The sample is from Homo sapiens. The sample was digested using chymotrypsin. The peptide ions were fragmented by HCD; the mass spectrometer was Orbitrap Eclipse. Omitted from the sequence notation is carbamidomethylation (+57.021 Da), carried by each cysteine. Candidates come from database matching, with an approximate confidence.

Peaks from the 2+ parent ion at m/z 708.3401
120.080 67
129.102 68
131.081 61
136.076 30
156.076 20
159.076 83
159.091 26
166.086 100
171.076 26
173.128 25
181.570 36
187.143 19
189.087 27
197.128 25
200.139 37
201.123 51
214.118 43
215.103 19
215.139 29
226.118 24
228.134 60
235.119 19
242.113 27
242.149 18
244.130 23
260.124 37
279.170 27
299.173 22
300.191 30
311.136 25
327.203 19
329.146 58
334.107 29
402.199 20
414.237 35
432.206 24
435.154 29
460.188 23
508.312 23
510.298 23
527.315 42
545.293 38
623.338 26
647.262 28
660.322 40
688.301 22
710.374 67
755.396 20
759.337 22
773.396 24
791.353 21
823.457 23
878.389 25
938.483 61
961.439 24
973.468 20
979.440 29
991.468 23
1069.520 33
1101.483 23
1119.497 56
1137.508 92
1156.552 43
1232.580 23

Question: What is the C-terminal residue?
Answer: Phenylalanine, written F.

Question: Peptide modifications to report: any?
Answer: None to report.

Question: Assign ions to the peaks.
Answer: {"166.086": "y1 +F", "279.170": "y2 +L", "508.312": "y4 +KT", "623.338": "y5 +D", "710.374": "y6 +S", "823.457": "y7 +L", "938.483": "y8 +D", "1069.520": "y9 +M", "1156.552": "y10 +S", "159.076": "b2 +SA", "260.124": "b3 +T", "1137.508": "b11", "242.113": "b3-H2O", "329.146": "b4-H2O", "460.188": "b5-H2O", "688.301": "b7-H2O", "1119.497": "b11-H2O", "1232.580": "b12-H2O", "131.081": "a2", "171.076": "int TS-H2O", "173.128": "int LS-CO", "187.143": "int TL-CO", "189.087": "int TS", "197.128": "int TL-H2O", "201.123": "int LS", "215.139": "int TL", "244.130": "int DK", "334.107": "int SMD", "432.206": "int SDKT", "435.154": "int TSMD", "120.080": "F immonium"}

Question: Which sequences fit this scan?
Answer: SATSMDLSDKTLF (prob. 99%)

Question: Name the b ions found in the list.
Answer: b2, b3 and b11.

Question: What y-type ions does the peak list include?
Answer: y1, y2, y4, y5, y6, y7, y8, y9 and y10.

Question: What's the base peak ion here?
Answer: The peak at m/z 166.086 is the ion y1, which here means the last residue (F), charge 1+.

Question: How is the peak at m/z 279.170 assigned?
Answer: The peak at m/z 279.170 is assigned to y2, which represents the last 2 residues (LF), charge 1+.